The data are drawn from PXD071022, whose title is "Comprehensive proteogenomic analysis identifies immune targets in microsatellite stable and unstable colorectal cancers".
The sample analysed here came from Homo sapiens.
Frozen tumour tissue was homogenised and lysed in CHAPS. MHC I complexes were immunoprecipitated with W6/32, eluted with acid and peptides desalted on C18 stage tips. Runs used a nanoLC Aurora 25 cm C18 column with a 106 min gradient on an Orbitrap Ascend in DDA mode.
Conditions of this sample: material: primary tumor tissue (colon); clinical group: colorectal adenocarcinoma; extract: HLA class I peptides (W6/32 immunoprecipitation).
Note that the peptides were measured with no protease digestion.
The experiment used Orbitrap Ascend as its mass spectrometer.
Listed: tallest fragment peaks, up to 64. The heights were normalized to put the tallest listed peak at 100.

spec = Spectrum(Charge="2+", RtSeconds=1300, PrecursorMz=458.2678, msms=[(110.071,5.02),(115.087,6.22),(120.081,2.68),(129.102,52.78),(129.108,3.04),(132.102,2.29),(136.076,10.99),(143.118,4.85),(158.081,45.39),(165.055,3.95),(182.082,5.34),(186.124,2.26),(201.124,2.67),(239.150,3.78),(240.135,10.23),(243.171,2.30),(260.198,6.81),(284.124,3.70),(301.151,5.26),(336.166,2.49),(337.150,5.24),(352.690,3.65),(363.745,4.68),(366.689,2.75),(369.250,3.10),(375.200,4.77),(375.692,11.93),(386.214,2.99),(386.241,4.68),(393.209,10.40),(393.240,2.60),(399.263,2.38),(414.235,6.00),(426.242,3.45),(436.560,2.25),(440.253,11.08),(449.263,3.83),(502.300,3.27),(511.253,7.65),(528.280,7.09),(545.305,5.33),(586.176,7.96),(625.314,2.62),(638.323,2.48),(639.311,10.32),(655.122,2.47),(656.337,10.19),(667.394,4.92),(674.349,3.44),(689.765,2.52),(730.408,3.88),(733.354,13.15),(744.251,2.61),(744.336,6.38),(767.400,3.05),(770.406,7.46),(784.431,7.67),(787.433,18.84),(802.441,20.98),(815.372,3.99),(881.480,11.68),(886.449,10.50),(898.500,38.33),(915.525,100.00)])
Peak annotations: y1 132.102 | b2 186.124 | y2-NH3 243.171 | y2 260.198 | b3-NH3 284.124 | b3 301.151 | a4 386.241 | b4 414.235 | precursor-H2O++ 449.263 | y4 502.300 | b5-NH3 511.253 | b5 528.280 | b6-H2O 638.323 | b6-NH3 639.311 | b6 656.337 | y6 730.408 | b7-NH3 767.400 | y7-NH3 770.406 | b7 784.431 | y7 787.433 | precursor 915.525
Match: KGDINQKL (confidence 0.99)
Mods: none
Molecular formula: C39H70N12O13
Theoretical neutral mass: 914.5185 Da
Precursor mass error: +2.7 ppm
Intensity explained: 37%
Cleavages seen: 7 of 7
Protein match: Activating transcription factor 7-interacting protein 1 (ATF7IP, Q6VMQ6)
Organism: Homo sapiens
Observed mass: 914.521 Da
Residues the ladder does not order: none